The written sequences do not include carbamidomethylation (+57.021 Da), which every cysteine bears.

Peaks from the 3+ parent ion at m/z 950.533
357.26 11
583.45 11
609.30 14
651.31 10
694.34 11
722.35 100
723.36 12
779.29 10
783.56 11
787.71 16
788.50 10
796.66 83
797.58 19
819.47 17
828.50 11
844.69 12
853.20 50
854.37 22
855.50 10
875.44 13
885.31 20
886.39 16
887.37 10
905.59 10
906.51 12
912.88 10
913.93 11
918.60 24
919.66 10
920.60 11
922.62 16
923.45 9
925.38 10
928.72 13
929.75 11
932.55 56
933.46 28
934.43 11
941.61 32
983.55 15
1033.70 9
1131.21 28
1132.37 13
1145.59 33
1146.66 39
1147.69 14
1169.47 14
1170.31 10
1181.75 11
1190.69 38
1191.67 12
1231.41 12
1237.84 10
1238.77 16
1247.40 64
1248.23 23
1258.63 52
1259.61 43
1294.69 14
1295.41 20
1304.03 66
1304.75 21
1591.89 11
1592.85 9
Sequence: LFQSIEKEGILPNSFYEASIILIPK
Probability correct: 90%
PTMs: none; Elemental formula: C135H213N29O38; Calculated monoisotopic mass: 2848.5626 Da; Matched intensity: 47%; Bond coverage: 13 of 24; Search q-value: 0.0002; Precursor neutral mass: 2848.577 Da; Order taken from the database: L1-F2, S4-I5, E6-I10, P12-S14, E17-A18, S19-I20, P24-K25
Fragment assignments: [(357.26, "y3"), (583.45, "y5"), (783.56, "y7"), (983.55, "y9"), (1146.66, "y10"), (1591.89, "y14"), (796.66, "y14^2+"), (853.20, "y15^2+"), (1131.21, "y20^2+"), (1231.41, "y22^2+"), (1295.41, "y23^2+"), (1145.59, "b10"), (1258.63, "b11"), (779.29, "b14^2+"), (1190.69, "b21^2+"), (1247.40, "b22^2+"), (1304.03, "b23^2+"), (828.50, "b7-H2O"), (1181.75, "b21-H2O^2+"), (1147.69, "y10 iso1"), (1259.61, "b11 iso1"), (1592.85, "y14 iso1")]

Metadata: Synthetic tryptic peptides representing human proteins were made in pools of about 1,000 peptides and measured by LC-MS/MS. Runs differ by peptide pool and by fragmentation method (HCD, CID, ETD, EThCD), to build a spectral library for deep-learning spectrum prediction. The instrument in this experiment was Orbitrap Fusion ETD; ions were fragmented by CID. The fragment scans are low resolution (about ±0.5 m/z). The sample consists of synthetic peptides.